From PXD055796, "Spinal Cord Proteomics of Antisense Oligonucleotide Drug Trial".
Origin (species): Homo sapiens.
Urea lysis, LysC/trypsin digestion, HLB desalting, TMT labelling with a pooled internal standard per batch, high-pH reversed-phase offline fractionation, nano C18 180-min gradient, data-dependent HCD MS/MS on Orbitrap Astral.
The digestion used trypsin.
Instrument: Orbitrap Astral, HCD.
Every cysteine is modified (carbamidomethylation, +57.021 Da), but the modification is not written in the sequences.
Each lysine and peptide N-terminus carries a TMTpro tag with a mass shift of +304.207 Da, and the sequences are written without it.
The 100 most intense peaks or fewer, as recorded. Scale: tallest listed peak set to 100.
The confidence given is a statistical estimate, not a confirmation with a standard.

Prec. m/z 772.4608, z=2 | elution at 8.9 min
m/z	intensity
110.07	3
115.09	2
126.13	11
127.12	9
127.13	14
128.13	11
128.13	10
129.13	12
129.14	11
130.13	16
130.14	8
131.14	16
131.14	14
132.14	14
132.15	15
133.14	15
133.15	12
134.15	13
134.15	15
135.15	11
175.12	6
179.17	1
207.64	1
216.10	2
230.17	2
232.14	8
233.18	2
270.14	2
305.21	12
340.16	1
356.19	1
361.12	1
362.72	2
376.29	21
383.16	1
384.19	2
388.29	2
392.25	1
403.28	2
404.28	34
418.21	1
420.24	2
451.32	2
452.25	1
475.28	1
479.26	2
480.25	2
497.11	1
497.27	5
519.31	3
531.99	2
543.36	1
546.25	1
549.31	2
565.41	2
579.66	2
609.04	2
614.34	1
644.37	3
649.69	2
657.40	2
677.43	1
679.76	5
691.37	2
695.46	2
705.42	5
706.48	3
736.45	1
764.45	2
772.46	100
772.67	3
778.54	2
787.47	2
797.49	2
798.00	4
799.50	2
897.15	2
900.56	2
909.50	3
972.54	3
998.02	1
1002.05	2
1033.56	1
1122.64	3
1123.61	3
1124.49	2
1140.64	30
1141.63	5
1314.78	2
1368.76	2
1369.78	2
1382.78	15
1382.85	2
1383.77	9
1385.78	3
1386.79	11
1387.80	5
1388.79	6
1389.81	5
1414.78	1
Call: VPATNLILGEGR
Match probability: 99%
Runners-up: none close
Modifications: only the fixed ones
Chemical formula: C62[13C]7H119N17[15N]2O20
Monoisotopic mass: 1542.9054 Da
Mass error: +1.0 ppm
Matched intensity: 74%
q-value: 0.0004
Organism: Homo sapiens
Stretches of unproven order: P2-A3, T4-N5, G9-E10
Labelled peaks: 772.46: prec(2+), 404.28: b1, 1140.64: y11, 376.29: a1, 130.13: reporter, 131.14: reporter, 132.15: reporter, 133.14: reporter, 134.15: reporter, 127.13: reporter, 132.14: reporter, 131.14: reporter, 134.15: reporter, 133.15: reporter, 305.21: tag ion, 129.13: reporter, 135.15: reporter, 126.13: reporter, 128.13: reporter, 129.14: reporter, 128.13: reporter, 127.12: reporter, 130.14: reporter, 232.14: y2, 175.12: y1, 497.27: internal PATNL, 1123.61: y11-NH3, 1122.64: y11-H2O, 644.37: y6, 972.54: y9, 900.56: b6, 384.19: internal PATN, 270.14: internal PAT, 787.47: b5, 418.21: y4